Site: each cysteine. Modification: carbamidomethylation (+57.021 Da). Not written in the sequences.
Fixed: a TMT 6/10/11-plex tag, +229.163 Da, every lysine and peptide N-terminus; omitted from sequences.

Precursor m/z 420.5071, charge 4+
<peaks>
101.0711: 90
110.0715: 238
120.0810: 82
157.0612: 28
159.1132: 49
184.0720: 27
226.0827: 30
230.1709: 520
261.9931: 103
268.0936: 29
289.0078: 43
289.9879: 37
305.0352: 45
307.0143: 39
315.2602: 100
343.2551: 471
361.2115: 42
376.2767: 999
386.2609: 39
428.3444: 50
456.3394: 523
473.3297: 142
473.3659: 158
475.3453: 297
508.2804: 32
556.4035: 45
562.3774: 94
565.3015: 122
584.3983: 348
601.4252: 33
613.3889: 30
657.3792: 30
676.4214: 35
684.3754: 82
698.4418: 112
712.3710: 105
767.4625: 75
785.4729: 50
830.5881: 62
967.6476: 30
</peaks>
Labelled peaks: 376.2767 [y1]; 473.3297 [y2]; 830.5881 [y3]; 967.6476 [y4]; 361.2115 [b1]; 508.2804 [b2]; 565.3015 [b3]; 712.3710 [b4]; 684.3754 [a4]; 110.0715 [imm H]; 120.0810 [imm F]; 230.1709 [tag ion]
Assignment: MFGFHKPK, 0.99
Theoretical neutral mass: 1677.9997 Da
Explained intensity: 45%
Bond coverage: 7 of 7
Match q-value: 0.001
From protein: SIN3-HDAC complex-associated factor (SINHCAF, Q9NP50)
Organism: Homo sapiens
Observed mass: 1677.999 Da

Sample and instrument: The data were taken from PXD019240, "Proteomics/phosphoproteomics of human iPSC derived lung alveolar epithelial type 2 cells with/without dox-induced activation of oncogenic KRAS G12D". In terms of species, the sample is from Homo sapiens. Experimental condition: strain: iPSC line with NKX2-1 GFP and SFTPC tdTomato reporters; material: iPSC-derived alveolar epithelial type 2 cells; genotype: doxycycline-inducible KRAS G12D in AAVS1; extract: whole proteome; tmt mix: doxycycline vs vehicle. The protease here was trypsin. Note that the instrument was Q Exactive HF-X. Processing: isotope clusters collapsed and converted to charge 1; other peaks left as measured.